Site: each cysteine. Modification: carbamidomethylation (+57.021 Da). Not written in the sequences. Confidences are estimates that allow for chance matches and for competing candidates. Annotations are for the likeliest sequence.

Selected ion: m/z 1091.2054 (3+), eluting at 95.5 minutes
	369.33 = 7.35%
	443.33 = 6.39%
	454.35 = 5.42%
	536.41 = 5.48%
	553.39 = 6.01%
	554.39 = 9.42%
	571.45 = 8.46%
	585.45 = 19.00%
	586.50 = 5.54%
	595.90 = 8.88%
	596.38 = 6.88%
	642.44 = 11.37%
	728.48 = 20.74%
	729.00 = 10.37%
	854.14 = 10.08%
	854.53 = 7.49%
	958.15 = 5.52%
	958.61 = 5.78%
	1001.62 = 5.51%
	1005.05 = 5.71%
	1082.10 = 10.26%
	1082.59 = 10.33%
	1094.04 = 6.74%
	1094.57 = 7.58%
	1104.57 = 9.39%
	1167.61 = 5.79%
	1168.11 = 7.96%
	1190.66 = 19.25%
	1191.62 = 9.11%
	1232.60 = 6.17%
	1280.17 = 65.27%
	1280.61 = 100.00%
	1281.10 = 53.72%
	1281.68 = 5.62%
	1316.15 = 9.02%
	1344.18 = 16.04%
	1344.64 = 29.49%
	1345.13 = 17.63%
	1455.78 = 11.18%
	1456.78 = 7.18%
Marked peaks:
- y3, 369.33
- b5-H2O, 454.35
- b6, 585.45
- b6 isotope, 586.50
- y10++, 595.90
- b7, 642.44
- y24+++, 854.14
- y18++, 1001.62
- y20++, 1094.04
- y21++, 1167.61
- y10, 1190.66
- y10 isotope, 1191.62
- y24++, 1280.61
- y26++, 1344.64
- y13, 1455.78
- y13 isotope, 1456.78
Proposed sequence: (+43.01)-VGGTNLGAPGAFGQSPFSQPPAPPHQNTFPPR
Probability correct: 35%
Other contenders: another sequence or form (65%)

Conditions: The sample derives from Homo sapiens. The sample was digested using trypsin. Precursors were fragmented using HCD; instrument: Orbitrap Fusion Lumos. Fragment masses are of low resolution, good to about 0.5 m/z.